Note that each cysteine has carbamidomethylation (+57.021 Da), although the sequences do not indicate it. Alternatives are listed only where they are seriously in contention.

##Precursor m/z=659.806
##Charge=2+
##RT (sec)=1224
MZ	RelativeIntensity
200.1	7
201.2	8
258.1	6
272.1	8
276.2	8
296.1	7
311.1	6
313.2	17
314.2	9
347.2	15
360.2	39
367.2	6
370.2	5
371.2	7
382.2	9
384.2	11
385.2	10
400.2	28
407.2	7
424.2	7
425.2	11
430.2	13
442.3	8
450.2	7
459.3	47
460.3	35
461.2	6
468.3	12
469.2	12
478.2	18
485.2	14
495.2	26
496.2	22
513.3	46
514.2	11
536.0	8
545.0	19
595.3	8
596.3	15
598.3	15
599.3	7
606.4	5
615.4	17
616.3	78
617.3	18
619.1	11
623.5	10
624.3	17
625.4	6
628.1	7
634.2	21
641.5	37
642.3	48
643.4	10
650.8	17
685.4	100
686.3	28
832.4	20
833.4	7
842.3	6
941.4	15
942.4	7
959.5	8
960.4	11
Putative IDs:
  ETQQM(+15.99)PEVGQR [near certain, 99%]
PTMs: oxidation on M5
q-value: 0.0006
Organism: Escherichia coli
Fragment annotation: 360.2: y3, 459.3: y4, 685.4: y6, 832.4: y7, 960.4: y8, 545.0: y9²⁺, 595.3: y10²⁺, 634.2: b5, 959.5: b8, 442.3: y4-NH3, 616.3: b5-H2O, 842.3: b7-H2O, 941.4: b8-H2O, 650.8: prec-H2O²⁺, 617.3: b5-H2O 13C, 686.3: y6 13C, 833.4: y7 13C

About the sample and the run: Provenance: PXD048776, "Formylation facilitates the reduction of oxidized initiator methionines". The sample under study is from Escherichia coli. Conditions of this sample: method: C18 nanoLC, Orbitrap Fusion Lumos, positive mode, DDA CID. Proteins were subjected to digestion with trypsin. The experiment used CID for fragmentation. Fragment masses are of low resolution, good to about 0.5 m/z.